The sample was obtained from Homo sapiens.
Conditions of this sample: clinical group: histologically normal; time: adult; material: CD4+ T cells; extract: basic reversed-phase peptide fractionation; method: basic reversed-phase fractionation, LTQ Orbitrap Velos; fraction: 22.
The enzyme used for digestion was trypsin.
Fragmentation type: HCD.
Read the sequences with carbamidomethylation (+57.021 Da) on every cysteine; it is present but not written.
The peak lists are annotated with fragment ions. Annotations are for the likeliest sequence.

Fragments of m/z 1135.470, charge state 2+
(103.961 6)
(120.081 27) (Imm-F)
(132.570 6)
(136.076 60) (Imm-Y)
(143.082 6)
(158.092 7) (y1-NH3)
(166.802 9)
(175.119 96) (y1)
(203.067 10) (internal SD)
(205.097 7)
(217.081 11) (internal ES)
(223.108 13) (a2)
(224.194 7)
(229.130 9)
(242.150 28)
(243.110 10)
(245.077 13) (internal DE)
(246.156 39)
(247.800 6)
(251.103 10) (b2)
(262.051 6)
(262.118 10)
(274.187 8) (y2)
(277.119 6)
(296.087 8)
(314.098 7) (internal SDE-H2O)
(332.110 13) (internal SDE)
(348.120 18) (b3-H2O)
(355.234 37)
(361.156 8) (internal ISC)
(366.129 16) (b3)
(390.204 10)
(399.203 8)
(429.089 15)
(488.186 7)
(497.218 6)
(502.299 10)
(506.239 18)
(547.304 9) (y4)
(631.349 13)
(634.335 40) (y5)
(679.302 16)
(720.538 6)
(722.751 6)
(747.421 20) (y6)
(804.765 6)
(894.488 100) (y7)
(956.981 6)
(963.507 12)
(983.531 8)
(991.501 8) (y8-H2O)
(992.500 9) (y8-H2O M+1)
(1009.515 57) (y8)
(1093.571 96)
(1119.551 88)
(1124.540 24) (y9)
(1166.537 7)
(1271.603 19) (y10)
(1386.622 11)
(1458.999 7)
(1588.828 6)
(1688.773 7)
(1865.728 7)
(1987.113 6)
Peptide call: YSDESGNMDFDN(+0.98)FISCLVR
Probability correct: 99%
Alternatives: none in contention
Cleavages seen: 11 of 18; Protein match: Calpain small subunit 1 (CAPNS1, P04632); Protein positions: 217-235; Species: Homo sapiens; Neutral mass: 2268.925 Da